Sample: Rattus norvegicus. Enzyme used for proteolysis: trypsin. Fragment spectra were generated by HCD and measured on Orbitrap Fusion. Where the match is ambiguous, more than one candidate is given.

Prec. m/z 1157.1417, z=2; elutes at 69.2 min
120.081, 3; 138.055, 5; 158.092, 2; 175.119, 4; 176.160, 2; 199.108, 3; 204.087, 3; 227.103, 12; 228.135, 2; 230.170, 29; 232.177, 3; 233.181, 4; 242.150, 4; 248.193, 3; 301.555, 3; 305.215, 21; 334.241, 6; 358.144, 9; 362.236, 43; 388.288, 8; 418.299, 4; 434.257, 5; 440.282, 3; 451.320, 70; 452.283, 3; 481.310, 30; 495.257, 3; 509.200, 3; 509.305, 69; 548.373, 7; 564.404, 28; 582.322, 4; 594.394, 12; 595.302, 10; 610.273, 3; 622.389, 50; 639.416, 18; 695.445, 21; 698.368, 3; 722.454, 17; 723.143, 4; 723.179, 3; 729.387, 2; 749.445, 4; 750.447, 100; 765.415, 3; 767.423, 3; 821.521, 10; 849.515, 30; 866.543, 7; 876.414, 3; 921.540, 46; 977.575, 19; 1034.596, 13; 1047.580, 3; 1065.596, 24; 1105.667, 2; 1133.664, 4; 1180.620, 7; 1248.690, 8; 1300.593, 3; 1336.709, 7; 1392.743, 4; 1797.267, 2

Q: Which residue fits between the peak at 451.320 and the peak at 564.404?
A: The spacing comes out at 113.084. That corresponds to leucine or isoleucine (L/I), residue mass 113.084.

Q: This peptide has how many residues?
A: A total of 16 residues.

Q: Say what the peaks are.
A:
451.320 → y1 +K[+304.2071]
564.404 → y2 +L
695.445 → y3 +M
921.540 → y5 +PE
1065.596 → y7 +GS
1180.620 → y8 +D
1336.709 → y10 +GV
362.236 → b1 +[+304.2071]-G
509.305 → b2 +F
622.389 → b3 +L
750.447 → b4 +Q
849.515 → b5 +V
977.575 → b6 +Q
1034.596 → b7 +G
1133.664 → b8 +V
1248.690 → b9 +D
1392.743 → b11 +GS
1047.580 → y7-H2O
334.241 → a1
481.310 → a2
594.394 → a3
722.454 → a4
821.521 → a5
1105.667 → a8
199.108 → PE-CO internal
227.103 → PE internal
228.135 → QV internal
242.150 → LQ internal
358.144 → PEM internal
120.081 → imm(F)
305.215 → tag ion

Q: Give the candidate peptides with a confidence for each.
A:
1. [+304.2071]-GFLQVQGVDGSPEMLK[+304.2071] 0.99

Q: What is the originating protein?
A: RCG21708, isoform CRA_a (Mettl27, A6J0G7), residues 89 to 104.